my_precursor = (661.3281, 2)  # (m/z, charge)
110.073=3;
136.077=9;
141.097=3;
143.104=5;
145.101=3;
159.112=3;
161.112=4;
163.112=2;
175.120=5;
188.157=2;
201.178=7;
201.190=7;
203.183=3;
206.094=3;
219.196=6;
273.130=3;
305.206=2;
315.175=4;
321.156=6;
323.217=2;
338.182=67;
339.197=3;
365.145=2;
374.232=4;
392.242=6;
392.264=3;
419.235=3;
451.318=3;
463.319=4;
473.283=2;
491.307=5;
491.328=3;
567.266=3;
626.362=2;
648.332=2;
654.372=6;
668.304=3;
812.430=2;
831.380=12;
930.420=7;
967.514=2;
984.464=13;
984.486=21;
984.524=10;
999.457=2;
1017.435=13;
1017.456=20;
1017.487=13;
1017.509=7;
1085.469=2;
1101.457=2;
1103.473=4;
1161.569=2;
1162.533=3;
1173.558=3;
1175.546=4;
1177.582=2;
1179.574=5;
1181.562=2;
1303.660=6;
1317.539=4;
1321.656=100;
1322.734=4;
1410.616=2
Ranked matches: {"(itraq8)-SVYTGGDYR": "99%"}
Precursor mass error: -15.1 ppm
Backbone bonds with an ion: 6 of 8
Order not shown by the fragments: T4-G5, G6-D7
Labelled peaks:
175.120,y1+ +R
338.182,y2+ +Y
668.304,y6+
930.420,y8+ +VY
392.242,b1+ +(itraq8)-S
491.307,b2+ +V
654.372,b3+ +Y
812.430,b5+ +TG
984.486,b7+ +GD
321.156,y2-NH3+
463.319,a2+
1321.656,precursor+
136.077,Y immonium

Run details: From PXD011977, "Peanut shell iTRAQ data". Sample species: Arachis hypogaea. Sample details: run type: fraction series; material: shell; extract: high-pH reversed-phase peptide fraction; itraq channels: mixed treatment conditions. Protein cleavage by trypsin. These spectra were measured on TripleTOF 5600.